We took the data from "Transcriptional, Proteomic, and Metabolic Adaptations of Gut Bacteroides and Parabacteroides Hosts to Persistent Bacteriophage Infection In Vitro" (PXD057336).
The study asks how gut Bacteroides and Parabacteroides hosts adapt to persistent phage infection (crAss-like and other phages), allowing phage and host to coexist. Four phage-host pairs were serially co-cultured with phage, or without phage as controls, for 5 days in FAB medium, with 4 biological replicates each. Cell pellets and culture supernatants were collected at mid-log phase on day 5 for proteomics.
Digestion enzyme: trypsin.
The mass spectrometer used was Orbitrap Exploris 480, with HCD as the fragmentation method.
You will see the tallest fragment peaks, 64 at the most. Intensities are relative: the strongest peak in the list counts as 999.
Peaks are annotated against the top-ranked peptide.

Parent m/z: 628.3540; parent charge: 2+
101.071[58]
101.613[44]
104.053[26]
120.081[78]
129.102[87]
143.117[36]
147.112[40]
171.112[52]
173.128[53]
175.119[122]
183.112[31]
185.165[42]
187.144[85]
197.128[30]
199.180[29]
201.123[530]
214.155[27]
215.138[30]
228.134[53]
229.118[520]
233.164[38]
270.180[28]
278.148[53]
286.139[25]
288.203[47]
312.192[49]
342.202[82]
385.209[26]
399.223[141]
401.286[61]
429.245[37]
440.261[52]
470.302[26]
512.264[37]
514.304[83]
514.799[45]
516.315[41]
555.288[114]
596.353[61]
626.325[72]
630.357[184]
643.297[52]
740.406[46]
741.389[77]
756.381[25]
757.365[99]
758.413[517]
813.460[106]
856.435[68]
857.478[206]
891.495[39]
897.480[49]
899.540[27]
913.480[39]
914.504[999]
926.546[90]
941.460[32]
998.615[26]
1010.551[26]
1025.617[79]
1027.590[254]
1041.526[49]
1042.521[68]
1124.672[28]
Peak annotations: 101.071 = imm. Q, 143.117 = internal LG-CO, 171.112 = internal LG, 175.119 = y1, 201.123 = a2, 228.134 = internal VQ, 229.118 = b2, 270.180 = internal LGV, 288.203 = y2, 342.202 = b3, 399.223 = b4, 401.286 = y3, 429.245 = y7++, 516.315 = y4, 630.357 = y5, 741.389 = y6-NH3, 758.413 = y6, 857.478 = y7, 897.480 = y8-NH3, 914.504 = y8, 1027.590 = y9
Putative peptide: DLLGVQNDLLR
Confidence: high, 99%
Formula: C54H94N16O18 | Calculated mass: 1254.6932 Da | Bonds covered: 9 of 10 | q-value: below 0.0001 | Protein match: RNA polymerase sigma factor (DWX27_02385, A0A3E4IPM0) | Location: 9-19 | Order not fixed by the main ion series: D1-L2